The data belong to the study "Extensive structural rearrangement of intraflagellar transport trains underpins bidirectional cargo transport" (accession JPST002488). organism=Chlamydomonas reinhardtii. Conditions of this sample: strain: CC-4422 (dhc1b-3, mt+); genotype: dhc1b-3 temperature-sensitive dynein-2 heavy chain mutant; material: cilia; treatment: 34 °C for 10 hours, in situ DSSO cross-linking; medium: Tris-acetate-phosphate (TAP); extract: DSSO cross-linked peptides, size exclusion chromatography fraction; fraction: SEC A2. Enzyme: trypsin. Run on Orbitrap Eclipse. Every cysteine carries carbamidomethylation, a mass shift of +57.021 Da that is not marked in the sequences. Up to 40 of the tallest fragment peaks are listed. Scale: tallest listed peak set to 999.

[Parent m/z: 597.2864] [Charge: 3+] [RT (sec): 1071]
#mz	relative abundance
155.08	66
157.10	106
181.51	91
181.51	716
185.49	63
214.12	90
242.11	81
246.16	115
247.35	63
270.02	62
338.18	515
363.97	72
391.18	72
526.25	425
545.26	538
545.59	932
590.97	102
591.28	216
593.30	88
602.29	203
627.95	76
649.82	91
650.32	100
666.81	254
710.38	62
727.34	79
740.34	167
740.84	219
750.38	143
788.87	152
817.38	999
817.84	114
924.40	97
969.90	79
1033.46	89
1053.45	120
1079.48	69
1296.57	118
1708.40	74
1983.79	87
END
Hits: {"GVGPFEGLSSYKDDYR": 0.90}
PTMs: none; Bonds covered: 7 of 15; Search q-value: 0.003; Protein: Uncharacterized protein (CHLRE_06g278194v5, A8J907); Protein positions: 166-181; Organism: Chlamydomonas reinhardtii; Observed mass: 1788.837 Da; Residues the ladder does not order: G1-V2, G7-L8, S9-D14, Y15-R16
Peak labels: 157.10 (b2); 214.12 (b3); 338.18 (y2); 526.25 (y13+++); 545.26 (y14+++); 545.59 (y14+++ 13C); 591.28 (prec-H2O+++); 602.29 (y10++); 666.81 (y11++); 740.34 (y12++); 740.84 (y12++ 13C); 788.87 (y13++); 817.38 (y14++); 1033.46 (y8)